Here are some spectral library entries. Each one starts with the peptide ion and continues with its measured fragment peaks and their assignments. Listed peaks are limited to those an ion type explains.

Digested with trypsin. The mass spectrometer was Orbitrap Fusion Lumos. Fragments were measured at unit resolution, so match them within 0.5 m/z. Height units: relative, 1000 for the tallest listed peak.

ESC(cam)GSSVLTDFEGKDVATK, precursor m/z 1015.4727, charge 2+
(120.00) 170 <imm(F)>
(129.07) 404 <y1-H2O+>
(147.21) 254 <y1+>
(231.17) 204 <y2-NH3+>
(248.19) 580 <y2+>
(416.00) 535 <b4-H2O+>
(503.17) 527 <b5-H2O+>
(546.28) 201 <y10-H2O++>
(661.37) 468 <y6+>
(662.36) 246 <y6+ M+1>
(712.22) 243 <y13++>
(718.38) 1000 <y7+>
(792.49) 212 <a8+>
(847.30) 347 <y8+>
(994.57) 163 <y9+>
(1653.94) 192 <y16+>
Reliability: 99%

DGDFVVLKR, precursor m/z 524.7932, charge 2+
(120.11) 332 <imm(F)>
(145.03) 56 <a2+>
(173.08) 169 <b2+>
(175.16) 183 <y1+>
(270.15) 41 <b3-H2O+>
(286.14) 35 <y2-NH3+>
(288.12) 440 <b3+>
(303.18) 106 <y2+>
(307.70) 49 <y5++>
(381.37) 189 <y6++>
(399.33) 27 <y3-NH3+>
(407.20) 113 <a4+>
(416.22) 295 <y3+>
(435.14) 112 <b4+>
(438.83) 81 <y7++>
(467.36) 127 <y8++>
(498.27) 39 <y4-NH3+>
(506.24) 36 <a5+>
(515.37) 1000 <y4+>
(534.21) 80 <b5+>
(597.39) 31 <y5-NH3+>
(614.42) 694 <y5+>
(633.24) 19 <b6+>
(744.39) 22 <y6-NH3+>
(761.52) 284 <y6+>
(876.44) 99 <y7+>
Reliability: 99%

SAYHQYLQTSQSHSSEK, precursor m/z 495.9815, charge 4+
(110.04) 422 <imm(H)>
(129.15) 483 <y1-H2O+>
(131.16) 816 <a2+>
(136.08) 270 <imm(Y)>
(147.14) 1000 <y1+>
(159.02) 257 <b2+>
(322.14) 432 <b3+>
(445.54) 514 <y8++>
(450.28) 418 <y4+>
(587.20) 566 <y5+ or b5+>
(674.38) 272 <y6+>
(675.27) 102 <y6+ M+1>
(733.31) 133 <b6-NH3+>
(750.24) 348 <b6+>
(751.25) 158 <b6+ M+1>
(785.29) 172 <y7-NH3+>
(786.25) 96 <y7-NH3+ M+1>
(802.51) 108 <y7+>
(846.32) 81 <b7-NH3+>
(863.41) 128 <b7+>
Reliability: 99%

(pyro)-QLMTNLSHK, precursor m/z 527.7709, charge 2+
(104.04) 706 <imm(M)>
(110.12) 231 <imm(H)>
(129.10) 172 <y1-H2O+>
(147.11) 228 <y1+>
(197.07) 406 <a2+>
(207.13) 34 <b2-H2O+>
(225.13) 212 <b2+>
(266.18) 157 <y2-H2O+>
(284.15) 349 <y2+>
(350.19) 145 <y6++>
(353.20) 103 <y3-H2O+>
(356.16) 435 <b3+>
(371.17) 439 <y3+>
(415.69) 275 <y7++>
(439.19) 219 <b4-H2O+>
(457.18) 188 <b4+>
(484.25) 289 <y4+>
(519.00) 171 <prec-H2O++>
(553.23) 185 <b5-H2O+>
(571.25) 66 <b5+>
(580.31) 48 <y5-H2O+>
(581.27) 188 <y5-NH3+>
(598.29) 619 <y5+>
(681.29) 145 <y6-H2O+>
(684.33) 94 <b6+>
(699.33) 1000 <y6+>
(812.35) 40 <y7-H2O+>
(830.38) 249 <y7+>
Reliability: 99%